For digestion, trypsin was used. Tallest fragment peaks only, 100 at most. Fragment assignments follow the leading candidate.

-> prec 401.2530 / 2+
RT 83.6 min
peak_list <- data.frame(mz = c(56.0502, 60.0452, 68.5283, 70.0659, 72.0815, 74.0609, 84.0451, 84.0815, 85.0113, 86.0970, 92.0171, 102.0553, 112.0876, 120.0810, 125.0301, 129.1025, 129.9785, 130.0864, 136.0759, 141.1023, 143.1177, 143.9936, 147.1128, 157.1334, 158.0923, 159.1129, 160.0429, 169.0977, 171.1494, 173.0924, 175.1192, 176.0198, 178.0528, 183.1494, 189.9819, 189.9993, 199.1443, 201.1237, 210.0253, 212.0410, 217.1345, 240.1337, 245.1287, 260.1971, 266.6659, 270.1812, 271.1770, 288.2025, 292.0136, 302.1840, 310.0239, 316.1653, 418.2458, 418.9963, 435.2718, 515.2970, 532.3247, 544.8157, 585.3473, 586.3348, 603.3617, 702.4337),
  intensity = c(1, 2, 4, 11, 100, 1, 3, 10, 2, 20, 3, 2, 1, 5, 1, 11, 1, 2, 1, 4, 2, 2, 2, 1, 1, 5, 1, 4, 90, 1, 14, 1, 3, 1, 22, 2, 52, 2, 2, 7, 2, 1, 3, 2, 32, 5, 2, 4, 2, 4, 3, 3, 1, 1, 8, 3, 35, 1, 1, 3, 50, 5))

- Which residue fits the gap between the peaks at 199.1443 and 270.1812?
  The two peaks differ by 71.0369; this matches alanine (A), residue mass 71.0371.

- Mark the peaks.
  imm(P) = 70.0659, imm(V) = 72.0815, imm(L/I) = 86.0970, imm(R-NH3) = 112.0876, imm(F) = 120.0810, int. AP-CO = 141.1023, y1-NH3 = 158.0923, int. AP = 169.0977, a2 = 171.1494, y1 = 175.1192, b2 = 199.1443, int. PF-CO = 217.1345, int. PF = 245.1287, y4++ = 266.6659, b3 = 270.1812, y2-NH3 = 271.1770, y2 = 288.2025, y5++ = 302.1840, int. APF = 316.1653, y3-NH3 = 418.2458, y3 = 435.2718, y4-NH3 = 515.2970, y4 = 532.3247, y5-NH3 = 586.3348, y5 = 603.3617, y6 = 702.4337

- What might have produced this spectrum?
  VVAPFIR
Match confidence: 0.99

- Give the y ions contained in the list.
  y1, y2, y3, y4, y5 and y6.